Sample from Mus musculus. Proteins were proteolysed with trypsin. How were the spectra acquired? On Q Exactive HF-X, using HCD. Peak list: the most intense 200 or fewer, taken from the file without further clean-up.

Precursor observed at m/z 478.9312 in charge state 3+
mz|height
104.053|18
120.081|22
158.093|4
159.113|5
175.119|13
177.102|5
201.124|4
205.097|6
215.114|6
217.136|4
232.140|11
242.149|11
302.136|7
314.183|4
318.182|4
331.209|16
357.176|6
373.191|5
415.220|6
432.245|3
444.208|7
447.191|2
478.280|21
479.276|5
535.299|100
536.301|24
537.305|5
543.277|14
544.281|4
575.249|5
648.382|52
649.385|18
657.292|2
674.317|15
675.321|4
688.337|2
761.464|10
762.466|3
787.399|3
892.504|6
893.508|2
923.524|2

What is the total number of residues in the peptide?
Residue count: 13.

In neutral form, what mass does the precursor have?
By the relation M = (m/z − 1.00728) × 3, M is 1433.772 Da.

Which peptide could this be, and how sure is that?
VSDLQMLLGFVGR (confidence 99%)

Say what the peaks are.
y5	535.30
y6	648.38
y5 isotope	536.30
Imm-F	120.08
y6 isotope	649.39
Imm-M	104.05
y3	331.21
b6	674.32
b5	543.28
y1	175.12
y2	232.14
internal-LQ	242.15
y7	761.46
b3	302.14
internal-SDLQ	444.21
internal-DLQ	357.18
b4	415.22
y8	892.50
internal-GF	205.10
y2-NH3	215.11
internal-GF-CO	177.10
y5 2nd isotope	537.31
a2	159.11
internal-LQM	373.19
y3-NH3	314.18
b6 isotope	675.32
y1-NH3	158.09
b5 isotope	544.28
internal-LGF	318.18
y7 isotope	762.47
b7	787.40
y8 isotope	893.51
b6-NH3	657.29